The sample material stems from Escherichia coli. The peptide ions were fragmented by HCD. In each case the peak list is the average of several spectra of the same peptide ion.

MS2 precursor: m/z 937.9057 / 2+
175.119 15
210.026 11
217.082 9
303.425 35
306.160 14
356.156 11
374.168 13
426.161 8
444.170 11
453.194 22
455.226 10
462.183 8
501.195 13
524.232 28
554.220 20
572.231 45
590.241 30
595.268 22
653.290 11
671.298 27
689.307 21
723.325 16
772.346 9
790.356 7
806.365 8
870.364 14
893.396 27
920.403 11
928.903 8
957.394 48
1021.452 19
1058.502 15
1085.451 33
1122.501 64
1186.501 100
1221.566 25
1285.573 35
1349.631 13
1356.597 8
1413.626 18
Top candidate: TDSGTGAVTQSM(ox)QAAM(ox)MR
Est. probability: 80%
Competing matches: TDSGTGAVTQSM(ox)QAAMM(ox)R - 20%
These differ only in where the modification sits.
Species: Escherichia coli
Marked peaks (first sequence):
175.119 15 y1
210.026 11 unassigned
217.082 9 b2
303.425 35 unassigned
306.160 14 y2
356.156 11 unassigned
374.168 13 unassigned
426.161 8 unassigned
444.170 11 b5-H2O
453.194 22 y3
455.226 10 unassigned
462.183 8 b5
501.195 13 b6-H2O
524.232 28 y4
554.220 20 unassigned
572.231 45 b7-H2O
590.241 30 b7
595.268 22 y5
653.290 11 unassigned
671.298 27 b8-H2O
689.307 21 b8
723.325 16 y6
772.346 9 b9-H2O
790.356 7 b9
806.365 8 y7-CH4SO
870.364 14 y7
893.396 27 y8-CH4SO
920.403 11 unassigned
928.903 8 precursor-H2O²⁺
957.394 48 y8
1021.452 19 y9-CH4SO
1058.502 15 unassigned
1085.451 33 y9
1122.501 64 y10-CH4SO
1186.501 100 y10
1221.566 25 y11-CH4SO
1285.573 35 y11
1349.631 13 y13-CH4SO
1356.597 8 y12
1413.626 18 y13